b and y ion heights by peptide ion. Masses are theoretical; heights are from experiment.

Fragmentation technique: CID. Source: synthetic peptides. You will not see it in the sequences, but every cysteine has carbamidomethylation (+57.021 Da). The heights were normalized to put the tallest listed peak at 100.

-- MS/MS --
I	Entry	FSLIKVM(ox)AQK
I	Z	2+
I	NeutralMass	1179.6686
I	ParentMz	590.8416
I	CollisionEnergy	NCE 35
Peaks
235.1077,10 <b2>
346.2085,10 <y3>
348.1918,20 <b3>
360.7073,5 <y6²⁺>
417.2493,10 <y7²⁺>
461.2758,20 <b4>
473.7914,60 <y8²⁺>
493.2439,20 <y4>
517.3074,30 <y9²⁺>
517.7888,15 <b9²⁺>
688.4392,15 <b6>
720.4073,100 <y6>
833.4913,50 <y7>
835.4746,10 <b7>
906.5117,10 <b8>
946.5754,15 <y8>
1034.5703,25 <b9>

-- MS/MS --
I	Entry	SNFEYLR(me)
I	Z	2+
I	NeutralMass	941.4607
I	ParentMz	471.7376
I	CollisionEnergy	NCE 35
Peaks
189.1346,9 <y1>
202.0822,41 <b2>
302.2187,15 <y2>
349.1506,19 <b3>
371.2001,18 <y5²⁺>
428.2216,3 <y6²⁺>
465.2820,48 <y3>
478.1932,1 <b4>
594.3246,46 <y4>
641.2566,4 <b5>
741.3930,100 <y5>
754.3406,6 <b6>

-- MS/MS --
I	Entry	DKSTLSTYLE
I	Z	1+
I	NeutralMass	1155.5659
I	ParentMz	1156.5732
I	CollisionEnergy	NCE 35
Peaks
432.2089,2 <b4>
545.2930,13 <b5>
612.2875,2 <y5>
632.3250,8 <b6>
725.3716,3 <y6>
733.3727,12 <b7>
826.4193,4 <y7>
896.4360,62 <b8>
913.4513,3 <y8>
1009.5201,100 <b9>
1041.5463,28 <y9>

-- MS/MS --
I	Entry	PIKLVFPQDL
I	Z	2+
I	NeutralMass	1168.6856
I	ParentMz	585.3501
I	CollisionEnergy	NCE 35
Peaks
211.1441,5 <b2>
247.1288,6 <y2>
339.2391,13 <b3>
375.1874,2 <y3>
452.3231,7 <b4>
462.2893,27 <b8²⁺>
472.2402,100 <y4>
480.2816,1 <y8²⁺>
519.8027,72 <b9²⁺>
536.8237,7 <y9²⁺>
551.3915,77 <b5>
619.3086,95 <y5>
698.4600,85 <b6>
718.3770,3 <y6>
795.5127,3 <b7>
831.4611,12 <y7>
923.5713,15 <b8>
959.5560,25 <y8>
1038.5983,3 <b9>
1072.6401,2 <y9>

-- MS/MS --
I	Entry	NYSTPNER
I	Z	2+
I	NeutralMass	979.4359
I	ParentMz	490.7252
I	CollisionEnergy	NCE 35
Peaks
278.1135,46 <b2>
365.1456,6 <b3>
433.7038,5 <y7²⁺>
466.1932,4 <b4>
515.2573,23 <y4>
616.3049,22 <y5>
703.3369,100 <y6>

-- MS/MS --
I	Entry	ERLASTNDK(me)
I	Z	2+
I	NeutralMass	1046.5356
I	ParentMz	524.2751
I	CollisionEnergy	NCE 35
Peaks
161.1284,12 <y1>
276.1554,5 <y2>
286.1510,15 <b2>
289.6426,1 <y5²⁺>
329.6796,2 <b6²⁺>
390.1983,3 <y3>
399.2350,3 <b3>
444.2145,3 <b8²⁺>
459.7538,100 <y8²⁺>
470.2722,9 <b4>
557.3042,3 <b5>
578.2780,14 <y5>
649.3151,10 <y6>
658.3519,2 <b6>
762.3992,25 <y7>
772.3948,4 <b7>
887.4218,51 <b8>

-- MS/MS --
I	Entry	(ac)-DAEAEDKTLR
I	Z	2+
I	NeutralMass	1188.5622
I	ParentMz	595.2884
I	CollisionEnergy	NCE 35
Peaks
175.1190,4 <y1>
229.0819,8 <b2>
288.2030,5 <y2>
316.6899,4 <y5²⁺>
358.1245,16 <b3>
381.2112,2 <y6²⁺>
389.2507,12 <y3>
401.1667,2 <b7²⁺>
416.7298,27 <y7²⁺>
429.1616,11 <b4>
451.6905,4 <b8²⁺>
481.2511,16 <y8²⁺>
508.2326,7 <b9²⁺>
516.7697,100 <y9²⁺>
517.3456,65 <y4>
558.2042,12 <b5>
632.3726,21 <y5>
673.2311,4 <b6>
761.4152,23 <y6>
801.3261,3 <b7>
832.4523,28 <y7>
902.3738,4 <b8>
961.4949,6 <y8>
1015.4578,4 <b9>
1032.5320,1 <y9>

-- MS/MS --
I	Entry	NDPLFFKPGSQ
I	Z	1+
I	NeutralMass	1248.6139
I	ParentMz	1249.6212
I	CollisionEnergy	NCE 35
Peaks
388.1827,1 <y4>
516.2776,6 <y5>
587.2824,10 <b5>
663.3461,4 <y6>
734.3508,26 <b6>
810.4145,3 <y7>
862.4457,3 <b7>
959.4985,1 <b8>
1020.5513,100 <y9>
1103.5520,6 <b10>